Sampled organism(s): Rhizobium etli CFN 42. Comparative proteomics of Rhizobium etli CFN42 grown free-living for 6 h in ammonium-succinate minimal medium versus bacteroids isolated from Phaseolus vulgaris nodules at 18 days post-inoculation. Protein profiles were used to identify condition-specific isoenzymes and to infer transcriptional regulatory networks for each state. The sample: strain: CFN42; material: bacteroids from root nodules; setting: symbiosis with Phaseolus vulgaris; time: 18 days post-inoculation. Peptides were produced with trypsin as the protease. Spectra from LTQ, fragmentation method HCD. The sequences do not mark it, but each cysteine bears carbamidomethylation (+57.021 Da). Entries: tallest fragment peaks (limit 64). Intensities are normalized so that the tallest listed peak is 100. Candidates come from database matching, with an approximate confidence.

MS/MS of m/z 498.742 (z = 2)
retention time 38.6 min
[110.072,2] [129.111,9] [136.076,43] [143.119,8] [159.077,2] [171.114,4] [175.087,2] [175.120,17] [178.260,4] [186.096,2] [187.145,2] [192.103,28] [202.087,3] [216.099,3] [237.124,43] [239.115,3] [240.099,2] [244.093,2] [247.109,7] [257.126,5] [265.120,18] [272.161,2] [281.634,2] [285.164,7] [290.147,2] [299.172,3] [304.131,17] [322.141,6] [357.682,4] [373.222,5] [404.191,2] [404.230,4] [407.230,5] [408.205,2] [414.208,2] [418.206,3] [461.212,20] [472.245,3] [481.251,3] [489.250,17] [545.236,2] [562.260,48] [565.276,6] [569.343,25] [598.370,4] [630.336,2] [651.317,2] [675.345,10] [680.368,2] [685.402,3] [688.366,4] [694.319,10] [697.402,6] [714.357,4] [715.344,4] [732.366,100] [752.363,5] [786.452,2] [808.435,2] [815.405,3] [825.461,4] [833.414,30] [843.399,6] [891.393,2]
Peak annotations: y_1 +R = 175.120, y_2 +D = 290.147, y_3 +N = 404.191, y_4 +G = 461.212, y_5 +T = 562.260, y_5^2 = 281.634, y_6 +L = 675.345, y_7 +G = 732.366, y_8 +T = 833.414, b_2 +YT = 265.120, b_3 +G = 322.141, y_5-NH3 = 545.236, y_7-H2O = 714.357, y_7-NH3 = 715.344, y_7-H2O^2 = 357.682, y_8-H2O = 815.405, y_8-H2O^2 = 408.205, b_2-H2O = 247.109, b_3-H2O = 304.131, a_2 = 237.124, int TG = 159.077, int TGL = 272.161, immonium Y = 136.076
Peptide: YTGLTGNDR (confidence 99%)
Modifications: none | Molecular formula: C41H65N13O16 | Monoisotopic mass: 995.4672 Da | Cleavages seen: 8 of 8 | Source protein: Multifunctional fusion protein (secD2, Q2K961) | Taxon: Rhizobium etli
Looks chimeric with: AVQQPVPTR (2+, m/z 498.29): b_2 = 171.114, b_3 = 299.172, y_3 = 373.222, y_5 = 569.343, y_6 = 697.402, y_7 = 825.461